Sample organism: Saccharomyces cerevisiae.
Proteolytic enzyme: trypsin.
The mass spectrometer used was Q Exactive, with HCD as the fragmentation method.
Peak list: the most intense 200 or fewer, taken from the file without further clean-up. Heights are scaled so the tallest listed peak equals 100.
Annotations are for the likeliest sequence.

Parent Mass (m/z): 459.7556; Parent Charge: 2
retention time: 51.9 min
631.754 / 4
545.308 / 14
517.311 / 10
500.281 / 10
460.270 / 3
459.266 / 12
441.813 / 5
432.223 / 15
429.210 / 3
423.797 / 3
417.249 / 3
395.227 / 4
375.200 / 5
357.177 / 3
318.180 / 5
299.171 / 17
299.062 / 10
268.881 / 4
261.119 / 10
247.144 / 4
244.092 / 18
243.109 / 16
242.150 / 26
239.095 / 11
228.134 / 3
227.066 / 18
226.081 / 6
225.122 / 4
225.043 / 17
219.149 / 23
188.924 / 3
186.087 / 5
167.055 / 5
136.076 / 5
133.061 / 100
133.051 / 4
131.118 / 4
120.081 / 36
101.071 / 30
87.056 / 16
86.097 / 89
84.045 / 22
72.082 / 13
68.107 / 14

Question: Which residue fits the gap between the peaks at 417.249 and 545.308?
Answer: Observed 128.059, residue mass 128.059, matched to glutamine (Q).

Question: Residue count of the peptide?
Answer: It has 7 residues.

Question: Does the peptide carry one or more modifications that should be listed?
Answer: No, there is none to report.

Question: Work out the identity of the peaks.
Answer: y3 +IER at 417.249, y4 +Q at 545.308, b2 +YP at 261.119, b2-H2O at 243.109, immonium E-H2O at 84.045, immonium L/I at 86.097, immonium Q at 101.071, immonium Y at 136.076

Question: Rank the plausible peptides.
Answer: YPIQIER
P(correct): 90%

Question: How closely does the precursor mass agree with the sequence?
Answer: Error in ppm: -0.5 (calculated m/z 459.7558).

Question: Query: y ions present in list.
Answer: y3 and y4.

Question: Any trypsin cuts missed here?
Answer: None were missed.

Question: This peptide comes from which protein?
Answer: Lactoylglutathione lyase (GLO1, A6ZM59), residues 8 to 14.